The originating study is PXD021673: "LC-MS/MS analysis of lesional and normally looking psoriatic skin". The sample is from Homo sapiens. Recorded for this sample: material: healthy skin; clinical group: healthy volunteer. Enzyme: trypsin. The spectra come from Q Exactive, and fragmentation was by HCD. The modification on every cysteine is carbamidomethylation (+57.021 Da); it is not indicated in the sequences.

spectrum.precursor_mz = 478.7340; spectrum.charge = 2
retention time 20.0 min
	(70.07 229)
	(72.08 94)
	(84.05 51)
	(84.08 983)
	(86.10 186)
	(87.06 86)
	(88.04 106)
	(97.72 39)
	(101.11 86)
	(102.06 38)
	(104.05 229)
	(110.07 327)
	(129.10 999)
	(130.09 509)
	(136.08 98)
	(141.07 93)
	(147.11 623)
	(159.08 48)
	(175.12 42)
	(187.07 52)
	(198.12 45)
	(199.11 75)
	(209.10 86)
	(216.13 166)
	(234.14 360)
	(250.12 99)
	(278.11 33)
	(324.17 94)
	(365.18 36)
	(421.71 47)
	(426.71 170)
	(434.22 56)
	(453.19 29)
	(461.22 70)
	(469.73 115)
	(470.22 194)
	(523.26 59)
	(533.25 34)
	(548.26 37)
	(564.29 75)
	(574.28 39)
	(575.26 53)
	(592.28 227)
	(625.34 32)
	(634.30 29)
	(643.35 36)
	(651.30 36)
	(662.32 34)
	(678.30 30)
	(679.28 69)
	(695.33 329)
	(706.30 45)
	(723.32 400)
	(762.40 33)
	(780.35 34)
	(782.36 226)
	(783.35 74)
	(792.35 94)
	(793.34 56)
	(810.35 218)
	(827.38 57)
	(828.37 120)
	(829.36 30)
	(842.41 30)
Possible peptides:
  NYRGTMSK: firm
Calculated monoisotopic mass: 955.4546 Da
Mass error: -1.2 ppm
Backbone bonds with an ion: 6 of 7
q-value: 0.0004
Protein match: Plasminogen (PLG, P00747)
Position in protein: 110-117
Peak labels: immonium K-NH3 = 84.08 | a1 = 87.06 | immonium K = 101.11 | immonium M = 104.05 | y1-H2O = 129.10 | y1-NH3 = 130.09 | immonium Y = 136.08 | int GT-H2O = 141.07 | y1 = 147.11 | int GT = 159.08 | y2-H2O = 216.13 | y2 = 234.14 | a2 = 250.12 | b2 = 278.11 | y3 = 365.18 | y7²⁺ = 421.71 | b3 = 434.22 | precursor-H2O²⁺ = 469.73 | precursor-NH3²⁺ = 470.22 | y5 = 523.26 | a5 = 564.29 | b5-H2O = 574.28 | b5-NH3 = 575.26 | b5 = 592.28 | y6-NH3 = 662.32 | a6 = 695.33 | b6-NH3 = 706.30 | b6 = 723.32 | a7 = 782.36 | b7-H2O = 792.35 | b7-NH3 = 793.34 | b7 = 810.35 | y7 = 842.41